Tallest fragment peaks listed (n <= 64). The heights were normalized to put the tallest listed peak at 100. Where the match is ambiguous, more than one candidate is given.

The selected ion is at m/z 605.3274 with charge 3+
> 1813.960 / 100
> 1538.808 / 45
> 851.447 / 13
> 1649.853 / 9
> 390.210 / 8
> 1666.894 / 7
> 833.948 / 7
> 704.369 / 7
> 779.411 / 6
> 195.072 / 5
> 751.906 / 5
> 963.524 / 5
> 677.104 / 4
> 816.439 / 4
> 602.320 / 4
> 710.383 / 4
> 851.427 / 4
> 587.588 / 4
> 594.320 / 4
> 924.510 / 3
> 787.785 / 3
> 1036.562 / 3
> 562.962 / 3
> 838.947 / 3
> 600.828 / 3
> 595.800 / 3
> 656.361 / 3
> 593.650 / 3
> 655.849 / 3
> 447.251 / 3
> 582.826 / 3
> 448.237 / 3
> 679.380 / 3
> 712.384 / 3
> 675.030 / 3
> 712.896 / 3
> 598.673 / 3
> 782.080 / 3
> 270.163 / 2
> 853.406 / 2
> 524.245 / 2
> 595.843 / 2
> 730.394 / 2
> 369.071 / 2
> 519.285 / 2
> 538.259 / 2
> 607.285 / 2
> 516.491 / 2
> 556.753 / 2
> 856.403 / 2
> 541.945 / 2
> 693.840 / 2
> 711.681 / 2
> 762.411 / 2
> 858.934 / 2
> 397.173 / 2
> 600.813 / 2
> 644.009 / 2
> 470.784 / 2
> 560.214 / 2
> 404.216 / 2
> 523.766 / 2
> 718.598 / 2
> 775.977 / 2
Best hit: FKDIFQAIFEKHYK
ID confidence: 99%
Molecular formula: C89H128N20O21 | Monoisotopic mass: 1812.9563 Da | Precursor error: +2.2 ppm | Bond coverage: 7 of 13 | Protein: Isocitrate dehydrogenase [NADP], mitochondrial (IDH2, Q04467) | Residues: 262-275 | Order not shown by the fragments: F5-Q6, A7-I8, E10-K14
Assigned peaks: 390.210: b6 2+, 655.849: y10 2+, 704.369: y5, 712.384: y11 2+, 779.411: b6, 833.948: y13 2+, 851.447: y6, 963.524: b8, 1538.808: y12, 1649.853: b13-H2O, 1666.894: y13, 1813.960: prec

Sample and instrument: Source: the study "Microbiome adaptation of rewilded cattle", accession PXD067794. The sample analysed here came from Bos taurus. Conditions of this sample: material: feces; setting: rewilded free-ranging herd, forest and coastal foraging; extract: microbial cell protein, in-gel tryptic digest. Digestion: trypsin. The spectra were recorded on timsTOF Pro.